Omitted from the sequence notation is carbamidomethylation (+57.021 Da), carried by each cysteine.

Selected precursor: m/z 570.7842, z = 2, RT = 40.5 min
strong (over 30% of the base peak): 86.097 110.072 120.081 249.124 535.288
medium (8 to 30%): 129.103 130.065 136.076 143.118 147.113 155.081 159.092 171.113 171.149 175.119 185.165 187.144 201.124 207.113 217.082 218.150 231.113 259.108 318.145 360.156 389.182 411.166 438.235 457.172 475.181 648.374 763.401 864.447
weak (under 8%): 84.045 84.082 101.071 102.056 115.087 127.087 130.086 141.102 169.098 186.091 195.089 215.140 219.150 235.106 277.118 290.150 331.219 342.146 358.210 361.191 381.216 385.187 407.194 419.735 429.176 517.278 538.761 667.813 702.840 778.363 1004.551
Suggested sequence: EFTDIPGYAK (confidence 99%)
Chemical formula: C53H77N11O17 | Error: +3.5 ppm | Backbone bonds with an ion: 8 of 9 | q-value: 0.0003 | Taxon: Frankia alni
Annotated peaks:
147.113 → y1
218.150 → y2
381.216 → y3
438.235 → y4
535.288 → y5
648.374 → y6
763.401 → y7
864.447 → y8
277.118 → b2
129.103 → y1-18
130.086 → y1-17
201.124 → y2-17
259.108 → b2-18
360.156 → b3-18
475.181 → b4-18
102.056 → a1
249.124 → a2
127.087 → int PG-28
155.081 → int PG
207.113 → int YA-28
217.082 → int TD
235.106 → int YA
318.145 → int PGY
389.182 → int PGYA
84.045 → imm(E-18)
84.082 → imm(K-17)
86.097 → imm(L/I)
120.081 → imm(F)
136.076 → imm(Y)

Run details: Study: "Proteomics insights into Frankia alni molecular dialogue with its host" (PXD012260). Derived from Frankia alni ACN14a. Sample details: strain: ACN14a. The enzyme used for digestion was trypsin. Instrument used: Q Exactive.